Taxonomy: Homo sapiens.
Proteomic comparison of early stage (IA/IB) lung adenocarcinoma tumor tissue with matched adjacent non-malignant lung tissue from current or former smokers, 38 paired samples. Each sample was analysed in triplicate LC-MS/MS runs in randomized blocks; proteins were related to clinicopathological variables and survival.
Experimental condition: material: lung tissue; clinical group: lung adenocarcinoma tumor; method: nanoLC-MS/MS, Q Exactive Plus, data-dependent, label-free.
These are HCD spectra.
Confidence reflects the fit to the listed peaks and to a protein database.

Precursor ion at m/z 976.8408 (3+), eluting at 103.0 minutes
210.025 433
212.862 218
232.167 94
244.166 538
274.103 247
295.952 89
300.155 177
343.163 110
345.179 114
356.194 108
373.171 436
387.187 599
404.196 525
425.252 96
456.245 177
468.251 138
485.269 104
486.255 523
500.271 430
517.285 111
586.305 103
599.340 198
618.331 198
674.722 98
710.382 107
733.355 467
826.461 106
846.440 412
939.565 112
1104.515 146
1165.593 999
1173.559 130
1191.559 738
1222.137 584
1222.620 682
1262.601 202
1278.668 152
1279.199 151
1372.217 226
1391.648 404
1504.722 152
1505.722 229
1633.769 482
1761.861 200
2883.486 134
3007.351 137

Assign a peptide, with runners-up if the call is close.
VSGELIGGLDIIKELEASEELDTIC(cam)PK
Probability correct: 99%

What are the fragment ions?
y2 244.17
SGE internal 274.10
GEL internal 300.16
GGLD internal 343.16
a4 345.18
b4 373.17
SGEL internal 387.19
y3 404.20
b5-H2O 468.25
b5 486.26
KELE internal 500.27
y4 517.29
b6 599.34
y5 618.33
y6 733.36
b9 826.46
y7 846.44
y9 1104.52
y21(2+) 1165.59
y10-H2O 1173.56
y10 1191.56
y22(2+) 1222.14
y11 1262.60
y23(2+) 1278.67
y12 1391.65
y13 1504.72
y13 M+1 1505.72
y14 1633.77
y15 1761.86

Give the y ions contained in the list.
y2, y3, y4, y5, y6, y7, y9, y10, y11, y12, y13, y14, y15, y21, y22 and y23.

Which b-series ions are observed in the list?
b4, b5, b6 and b9.

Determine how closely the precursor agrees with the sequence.
Since the calculated m/z is 976.8423, the error works out to -1.5 ppm.